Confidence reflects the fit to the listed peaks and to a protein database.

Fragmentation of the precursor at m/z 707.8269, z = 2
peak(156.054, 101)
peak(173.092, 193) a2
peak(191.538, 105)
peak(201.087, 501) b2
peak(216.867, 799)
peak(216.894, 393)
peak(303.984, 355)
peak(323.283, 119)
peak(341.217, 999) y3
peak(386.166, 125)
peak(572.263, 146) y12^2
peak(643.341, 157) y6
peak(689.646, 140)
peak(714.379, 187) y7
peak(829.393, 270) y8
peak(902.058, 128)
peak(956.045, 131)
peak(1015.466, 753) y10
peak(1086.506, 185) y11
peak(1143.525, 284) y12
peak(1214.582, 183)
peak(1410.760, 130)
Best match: AEAGAGEDASSQPPK
Confidence in the match: almost certain, 99%
PTMs: none | Explained intensity: 58% | Bond coverage: 8 of 14 | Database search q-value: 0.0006 | Protein match: Synaptic vesicle membrane protein VAT-1 homolog (VAT1, F1MUP9) | Location: 17-31 | Taxon: Bos taurus | Termini: one end was not made by the enzyme | Stretches of unproven order: A1-E2, G6-E7, S10-Q12, P13-K15

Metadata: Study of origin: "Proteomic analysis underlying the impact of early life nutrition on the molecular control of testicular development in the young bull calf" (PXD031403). The material is from Bos taurus. Recorded for this sample: material: testes parenchyma. The enzyme used for digestion was trypsin. MS instrument: Q Exactive | fragmentation: HCD.